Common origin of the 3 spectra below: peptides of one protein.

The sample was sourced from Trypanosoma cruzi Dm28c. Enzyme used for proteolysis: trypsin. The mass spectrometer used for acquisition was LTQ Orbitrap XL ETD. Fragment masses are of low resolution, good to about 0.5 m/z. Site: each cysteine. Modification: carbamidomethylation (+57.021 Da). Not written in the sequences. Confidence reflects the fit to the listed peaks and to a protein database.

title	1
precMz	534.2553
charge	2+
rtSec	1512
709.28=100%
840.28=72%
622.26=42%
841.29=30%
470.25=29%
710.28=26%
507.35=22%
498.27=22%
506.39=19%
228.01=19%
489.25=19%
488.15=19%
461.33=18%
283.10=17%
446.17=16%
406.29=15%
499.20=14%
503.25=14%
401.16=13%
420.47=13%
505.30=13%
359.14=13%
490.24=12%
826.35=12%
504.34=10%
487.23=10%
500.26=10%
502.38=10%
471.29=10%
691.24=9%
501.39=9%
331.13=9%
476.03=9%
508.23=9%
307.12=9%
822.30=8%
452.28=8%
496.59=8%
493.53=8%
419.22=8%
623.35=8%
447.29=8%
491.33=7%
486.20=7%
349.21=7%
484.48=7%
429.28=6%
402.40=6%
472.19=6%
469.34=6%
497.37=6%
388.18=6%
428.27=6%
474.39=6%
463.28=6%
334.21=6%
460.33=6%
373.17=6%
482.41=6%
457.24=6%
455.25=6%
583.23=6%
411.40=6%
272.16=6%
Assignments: {"y3": 349.21, "y4": 406.29, "y6": 622.26, "y7": 709.28, "y8": 840.28, "y9^2+": 470.25, "b3": 228.01, "b4": 359.14, "b5": 446.17, "y4-H2O": 388.18, "y8-H2O": 822.30, "b5-H2O": 428.27, "a4 or y3-H2O": 331.13, "y7-H2O or a8": 691.24, "y6 isotope": 623.35, "y7 isotope": 710.28, "y8 isotope": 841.29}
Leading candidate: AGVMSSEGTTK - 0.99

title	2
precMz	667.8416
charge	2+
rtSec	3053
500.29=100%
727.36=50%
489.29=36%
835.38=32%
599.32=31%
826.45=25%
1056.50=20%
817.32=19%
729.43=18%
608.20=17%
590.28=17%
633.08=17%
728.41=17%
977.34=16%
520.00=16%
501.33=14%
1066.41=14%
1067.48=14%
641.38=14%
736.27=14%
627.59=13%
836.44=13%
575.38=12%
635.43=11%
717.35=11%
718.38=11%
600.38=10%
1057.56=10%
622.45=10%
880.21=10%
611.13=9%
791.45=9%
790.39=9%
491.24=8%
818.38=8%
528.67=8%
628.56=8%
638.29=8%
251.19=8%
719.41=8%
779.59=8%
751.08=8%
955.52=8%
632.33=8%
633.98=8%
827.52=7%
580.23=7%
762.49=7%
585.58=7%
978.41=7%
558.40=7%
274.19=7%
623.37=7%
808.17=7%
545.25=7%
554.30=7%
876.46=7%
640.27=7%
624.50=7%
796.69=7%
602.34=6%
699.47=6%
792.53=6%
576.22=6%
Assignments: {"y2": 274.19, "y4": 500.29, "y5": 599.32, "y6": 727.36, "y7": 826.45, "y8": 955.52, "y9": 1056.50, "y9^2+": 528.67, "b5": 608.20, "b6": 736.27, "b7": 835.38, "b4-H2O": 491.24, "b5-H2O": 590.28, "b7-H2O": 817.32, "a2": 251.19, "a5": 580.23, "y4 isotope": 501.33, "y5 isotope": 600.38, "y6 isotope": 728.41, "y7 isotope": 827.52, "b7 isotope": 836.44, "y9 isotope": 1057.56}
Leading candidate: FMTEVQVPEVR - 0.99

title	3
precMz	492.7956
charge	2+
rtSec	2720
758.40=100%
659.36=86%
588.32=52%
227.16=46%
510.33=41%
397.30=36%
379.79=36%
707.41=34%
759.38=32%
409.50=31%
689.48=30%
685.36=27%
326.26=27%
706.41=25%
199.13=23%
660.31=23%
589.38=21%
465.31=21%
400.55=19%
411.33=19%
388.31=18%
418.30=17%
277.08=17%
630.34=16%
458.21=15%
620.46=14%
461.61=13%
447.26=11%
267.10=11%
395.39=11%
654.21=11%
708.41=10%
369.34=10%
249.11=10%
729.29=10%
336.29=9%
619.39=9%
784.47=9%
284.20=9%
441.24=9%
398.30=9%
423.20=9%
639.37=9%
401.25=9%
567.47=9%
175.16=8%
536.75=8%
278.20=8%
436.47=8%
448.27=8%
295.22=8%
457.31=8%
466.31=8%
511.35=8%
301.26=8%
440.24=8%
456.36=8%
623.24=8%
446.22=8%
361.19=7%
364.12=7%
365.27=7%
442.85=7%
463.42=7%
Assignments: {"y1": 175.16, "y3": 418.30, "y5": 588.32, "y6": 659.36, "y7": 758.40, "y7^2+": 379.79, "y8^2+": 436.47, "b2": 227.16, "b3": 326.26, "b4": 397.30, "b5": 510.33, "b6": 567.47, "y4-NH3": 458.21, "a2": 199.13, "b4 isotope": 398.30, "b5 isotope": 511.35, "y5 isotope": 589.38, "y6 isotope": 660.31, "y7 isotope": 759.38}
Leading candidate: LLVALGNER - 0.99

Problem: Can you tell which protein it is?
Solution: Ribonucleoside-diphosphate reductase small chain (TCDM_08240, V5ASN2).

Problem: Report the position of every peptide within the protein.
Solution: FMTEVQVPEVR (96-106), LLVALGNER (278-286), AGVMSSEGTTK (319-329).

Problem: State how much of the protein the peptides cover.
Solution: 9% of the sequence (31 out of 337 residues).